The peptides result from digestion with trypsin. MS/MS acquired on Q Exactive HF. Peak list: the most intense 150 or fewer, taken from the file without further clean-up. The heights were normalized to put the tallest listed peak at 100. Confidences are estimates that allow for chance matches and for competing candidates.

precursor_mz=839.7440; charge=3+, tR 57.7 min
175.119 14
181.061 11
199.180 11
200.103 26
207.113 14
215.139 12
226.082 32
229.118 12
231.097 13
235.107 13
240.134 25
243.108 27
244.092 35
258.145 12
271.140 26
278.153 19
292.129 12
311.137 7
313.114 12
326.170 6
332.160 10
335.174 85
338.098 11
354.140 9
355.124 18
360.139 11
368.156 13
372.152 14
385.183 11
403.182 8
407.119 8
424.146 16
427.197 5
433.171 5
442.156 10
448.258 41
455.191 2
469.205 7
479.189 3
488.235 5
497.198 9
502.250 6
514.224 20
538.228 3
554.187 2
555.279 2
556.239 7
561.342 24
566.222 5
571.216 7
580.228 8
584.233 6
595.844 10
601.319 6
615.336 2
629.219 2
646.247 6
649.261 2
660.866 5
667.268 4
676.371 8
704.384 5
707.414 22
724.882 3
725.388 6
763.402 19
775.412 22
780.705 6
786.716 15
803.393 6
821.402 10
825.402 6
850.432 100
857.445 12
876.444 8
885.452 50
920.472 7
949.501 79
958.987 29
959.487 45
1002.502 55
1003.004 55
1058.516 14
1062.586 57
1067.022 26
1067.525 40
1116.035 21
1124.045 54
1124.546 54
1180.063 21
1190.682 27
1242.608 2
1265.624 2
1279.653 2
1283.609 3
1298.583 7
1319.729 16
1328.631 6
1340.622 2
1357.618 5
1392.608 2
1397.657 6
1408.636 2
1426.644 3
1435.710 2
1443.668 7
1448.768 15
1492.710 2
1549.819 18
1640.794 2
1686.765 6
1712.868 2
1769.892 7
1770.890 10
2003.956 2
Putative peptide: AAQNESFGYTEEKLVSSDIIGMK [near certain]
Formula: C109H173N27O39S; Calculated mass: 2516.2105 Da; Mass error: -0.1 ppm; Measured neutral mass: 2516.210 Da; Order not shown by the fragments: A1-Q3, M22-K23
Peaks accounted for:
- 200.103: AQ internal
- 207.113: SF-CO internal
- 226.082: NE-H2O internal
- 229.118: DI internal
- 231.097: TE internal
- 235.107: SF internal
- 240.134: EK-H2O internal
- 243.108: QN internal
- 244.092: NE internal
- 258.145: EK internal
- 271.140: b3
- 278.153: y2
- 292.129: SFG internal
- 335.174: y3
- 354.140: QNE-H2O internal
- 360.139: TEE internal
- 368.156: b4-NH3
- 372.152: QNE internal
- 385.183: b4
- 403.182: SSDI internal
- 448.258: y4
- 455.191: SFGY internal
- 469.205: FGYT internal
- 488.235: TEEK internal
- 497.198: b5-NH3
- 514.224: b5
- 561.342: y5
- 584.233: b6-NH3
- 595.844: y11^2
- 676.371: y6
- 724.882: y13^2
- 763.402: y7
- 775.412: y14^2
- 850.432: y8
- 876.444: y16-H2O^2
- 885.452: y16^2
- 949.501: y9
- 958.987: y17^2
- 959.487: y17^2 iso1
- 1002.502: y18^2
- 1003.004: y18^2 iso1
- 1058.516: y19-NH3^2
- 1062.586: y10
- 1067.022: y19^2
- 1067.525: y19^2 iso1
- 1124.045: y20^2
- 1124.546: y20^2 iso1
- 1190.682: y11
- 1319.729: y12
- 1448.768: y13
- 1549.819: y14
- 1712.868: y15
- 1769.892: y16
- 1770.890: y16 iso1